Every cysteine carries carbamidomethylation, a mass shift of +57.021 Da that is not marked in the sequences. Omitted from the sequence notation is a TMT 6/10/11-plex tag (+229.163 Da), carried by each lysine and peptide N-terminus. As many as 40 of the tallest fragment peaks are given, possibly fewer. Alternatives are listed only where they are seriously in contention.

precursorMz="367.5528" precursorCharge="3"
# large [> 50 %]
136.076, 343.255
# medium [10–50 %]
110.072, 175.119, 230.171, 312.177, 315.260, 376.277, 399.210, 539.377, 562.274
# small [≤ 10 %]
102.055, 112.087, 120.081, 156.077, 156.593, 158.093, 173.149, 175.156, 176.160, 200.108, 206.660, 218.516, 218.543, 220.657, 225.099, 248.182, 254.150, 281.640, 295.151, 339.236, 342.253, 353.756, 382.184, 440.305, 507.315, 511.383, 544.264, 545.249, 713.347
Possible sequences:
* IPVYSHR, confident
Mods: only the fixed ones | Mass error: +2.2 ppm | Share of listed intensity explained: 83% | Cleavages seen: 6 of 6 | Order taken from the database: none
Identified fragments: 175.12 = y(1), 312.18 = y(2), 156.59 = y(2)^2, 399.21 = y(3), 200.11 = y(3)^2, 562.27 = y(4), 281.64 = y(4)^2, 343.26 = b(1), 440.31 = b(2), 539.38 = b(3), 158.09 = y(1)-17, 295.15 = y(2)-17, 382.18 = y(3)-17, 544.26 = y(4)-18, 545.25 = y(4)-17, 315.26 = a(1), 511.38 = a(3), 225.10 = int. SH, 110.07 = immonium H, 112.09 = immonium R-17, 136.08 = immonium Y, 230.17 = whole tag

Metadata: Organism: Rattus norvegicus. Adenohypophysis lysed in 8 M urea, reduced, alkylated, trypsin digested, TMT labelled, high-pH reverse-phase fractionated, IMAC phosphopeptide enrichment; EASY-nLC 1200 nanoLC coupled to Q Exactive HF-X, DDA, MaxQuant. Sample conditions: material: adenohypophysis; multiplexed conditions: negative control and GnRH (gonadorelin) treated. The peptides result from digestion with trypsin. Fragmentation used: HCD.